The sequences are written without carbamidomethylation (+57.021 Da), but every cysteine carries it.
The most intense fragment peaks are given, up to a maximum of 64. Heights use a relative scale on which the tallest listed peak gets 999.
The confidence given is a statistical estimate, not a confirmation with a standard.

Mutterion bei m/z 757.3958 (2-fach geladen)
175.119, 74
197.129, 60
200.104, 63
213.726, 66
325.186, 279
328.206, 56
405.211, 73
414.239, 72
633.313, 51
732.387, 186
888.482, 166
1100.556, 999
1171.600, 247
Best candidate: ITQAPDGVVIDETR (confidence 0.99)
Molecular formula: C64H108N18O24
Calculated monoisotopic mass: 1512.7784 Da
Bond coverage: 7 of 13
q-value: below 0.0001
Measured neutral mass: 1512.777 Da
Peaks accounted for:
ion	m/z
y1	175.12
y3	405.21
y5	633.31
y6	732.39
y8	888.48
y10	1100.56
y11	1171.60
b4	414.24
b2-18	197.13
b3-18	325.19
QA internal	200.10

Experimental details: Sample origin: Microbacterium sp. Sample conditions: strain: HG3. Proteolysis: trypsin. Mass spectrometer: Q Exactive HF.